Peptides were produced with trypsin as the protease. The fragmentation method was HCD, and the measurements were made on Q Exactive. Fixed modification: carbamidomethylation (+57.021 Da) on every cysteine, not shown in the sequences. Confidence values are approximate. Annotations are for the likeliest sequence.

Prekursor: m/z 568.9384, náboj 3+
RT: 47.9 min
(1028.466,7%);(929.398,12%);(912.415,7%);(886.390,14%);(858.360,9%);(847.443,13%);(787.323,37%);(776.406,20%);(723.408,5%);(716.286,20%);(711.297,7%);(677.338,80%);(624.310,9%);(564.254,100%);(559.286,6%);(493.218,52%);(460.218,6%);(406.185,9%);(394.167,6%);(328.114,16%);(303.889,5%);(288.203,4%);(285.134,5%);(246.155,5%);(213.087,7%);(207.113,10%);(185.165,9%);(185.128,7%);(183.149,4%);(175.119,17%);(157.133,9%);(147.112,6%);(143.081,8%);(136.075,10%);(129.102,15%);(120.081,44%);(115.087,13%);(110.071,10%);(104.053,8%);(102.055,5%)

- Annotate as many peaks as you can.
  175.119 [y1 +R]; 246.155 [y2 +A]; 406.185 [y3 +C]; 493.218 [y4 +S]; 564.254 [y5 +A]; 677.338 [y6 +L]; 776.406 [y7 +V]; 847.443 [y8 +A]; 143.081 [b2 +AA]; 711.297 [b8]; 858.360 [b9 +F]; 929.398 [b10 +A]; 1028.466 [b11 +V]; 115.087 [a2]; 157.133 [internal LA-CO]; 185.128 [internal LA]; 213.087 [internal PD]; 328.114 [internal PDD]; 460.218 [internal PSGFA]; 559.286 [internal PSGFAV]; 120.081 [F immonium]

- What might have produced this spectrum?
    AAPDDPSGFAVLASCAR	firm

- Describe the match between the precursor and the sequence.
  A theoretical m/z of 568.9385 puts the error at -0.2 ppm.

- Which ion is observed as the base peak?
  The peak at m/z 564.254 is the ion y5, which here means the last 5 residues (ASCAR), charge 1+.

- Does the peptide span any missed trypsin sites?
  Zero.

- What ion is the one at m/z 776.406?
  Ion: y7. m/z: 776.406. Corresponds to the last 7 residues (VLASCAR), charge 1+.